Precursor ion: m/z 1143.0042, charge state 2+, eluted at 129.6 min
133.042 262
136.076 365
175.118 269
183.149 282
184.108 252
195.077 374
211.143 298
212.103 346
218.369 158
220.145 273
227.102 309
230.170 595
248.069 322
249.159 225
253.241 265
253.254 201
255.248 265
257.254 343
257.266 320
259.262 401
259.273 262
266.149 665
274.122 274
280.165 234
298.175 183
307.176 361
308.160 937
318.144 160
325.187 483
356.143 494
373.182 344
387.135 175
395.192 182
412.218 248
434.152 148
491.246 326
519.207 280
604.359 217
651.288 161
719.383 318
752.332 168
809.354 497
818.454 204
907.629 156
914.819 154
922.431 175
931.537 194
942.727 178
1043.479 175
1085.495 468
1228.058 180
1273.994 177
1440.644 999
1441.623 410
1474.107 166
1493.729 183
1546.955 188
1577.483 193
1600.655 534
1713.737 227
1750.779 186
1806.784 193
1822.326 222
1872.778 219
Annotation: 1440.644 is y12; 308.160 is b3-NH3; 1600.655 is y13; 809.354 is y7; 356.143 is int(PEE); 325.187 is b3; 1085.495 is y9; 195.077 is b2-NH3; 136.076 is imm. Y; 307.176 is b3-H2O; 212.103 is b2; 373.182 is y3-NH3; 519.207 is int(PEEY); 175.118 is y1; 133.042 is imm. C(cam); 184.108 is a2; 412.218 is b4; 280.165 is int(PLS-H2O); 1713.737 is y14; 298.175 is int(PLS); 395.192 is b4-NH3; 922.431 is y8; 387.135 is int(C[Carbamidomethyl]PE); 752.332 is y6; 651.288 is y5; 434.152 is int(C[Carbamidomethyl]LC[Carbamidomethyl])
Best candidate: NPLSC[Carbamidomethyl]LC[Carbamidomethyl]PEEYIGTTC[Carbamidomethyl]NTR
Posterior probability: 0.99
Competing matches: none close
Formula: C93H149N27O34S3; Monoisotopic mass: 2283.9922 Da; Protein: Uncharacterized protein (MGAL_10B058600, A0A8B6F3H4); Order not shown by the fragments: N1-P2, P8-E10, T15-T18

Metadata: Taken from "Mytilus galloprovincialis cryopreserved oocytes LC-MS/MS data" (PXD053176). Biological source: Mytilus galloprovincialis. Recorded for this sample: material: oocytes; multiplexed conditions: seawater control, DMSO 1.5 M, ethylene glycol 1.5 M, each cryoprotectant with flash freezing or monitored slow freezing; fraction: 3. The peptides come from proteins digested with trypsin. Instrument used: LTQ Orbitrap Elite.